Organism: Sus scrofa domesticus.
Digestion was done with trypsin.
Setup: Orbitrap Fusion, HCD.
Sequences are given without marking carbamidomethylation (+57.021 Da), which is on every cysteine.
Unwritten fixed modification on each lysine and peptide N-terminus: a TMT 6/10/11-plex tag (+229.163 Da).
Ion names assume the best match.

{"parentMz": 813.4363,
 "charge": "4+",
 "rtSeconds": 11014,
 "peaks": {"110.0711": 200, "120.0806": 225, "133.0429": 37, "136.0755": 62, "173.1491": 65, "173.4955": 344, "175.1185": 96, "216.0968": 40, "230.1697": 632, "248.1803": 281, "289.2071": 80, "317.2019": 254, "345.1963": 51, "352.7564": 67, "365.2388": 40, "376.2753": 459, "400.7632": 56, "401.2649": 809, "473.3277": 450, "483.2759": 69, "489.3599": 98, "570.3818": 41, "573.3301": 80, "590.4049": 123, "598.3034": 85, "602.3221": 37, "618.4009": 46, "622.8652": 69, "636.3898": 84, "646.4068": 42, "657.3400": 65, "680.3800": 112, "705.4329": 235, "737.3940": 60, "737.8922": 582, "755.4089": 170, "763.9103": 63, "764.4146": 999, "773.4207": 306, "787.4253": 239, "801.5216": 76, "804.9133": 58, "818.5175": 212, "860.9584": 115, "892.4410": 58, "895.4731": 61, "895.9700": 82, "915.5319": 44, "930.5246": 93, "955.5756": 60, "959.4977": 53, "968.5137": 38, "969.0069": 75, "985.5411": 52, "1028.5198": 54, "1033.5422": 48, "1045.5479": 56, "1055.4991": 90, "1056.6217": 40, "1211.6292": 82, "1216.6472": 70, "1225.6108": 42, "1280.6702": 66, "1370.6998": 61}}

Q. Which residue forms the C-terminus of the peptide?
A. Lysine (K)

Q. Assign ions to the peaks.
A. 376.2753 y1, 489.3599 y2, 590.4049 y3, 705.4329 y4, 818.5175 y5, 955.5756 y6, 1056.6217 y7, 1216.6472 y8, 1225.6108 y20++, 801.5216 b3, 401.2649 b3++, 573.3301 b7++, 622.8652 b8++, 680.3800 b9++, 737.8922 b10++, 787.4253 b11++, 860.9584 b12++, 968.5137 b14++, 895.4731 b13-H2O++, 895.9700 b13-NH3++, 959.4977 b14-H2O++, 216.0968 SQ internal, 110.0711 imm(H), 120.0806 imm(F), 133.0429 imm(C(cam)), 230.1697 tag ion, 969.0069 b14++ iso1

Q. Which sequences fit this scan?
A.
#1 KVN(deam)AEGSVDDVFSQVCTHLDTLK (near certain, 98%)

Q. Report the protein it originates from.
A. Adenylate kinase isoenzyme 1 (AK1, P00571), residues 172 to 194; number of other genes with the same peptide: 2.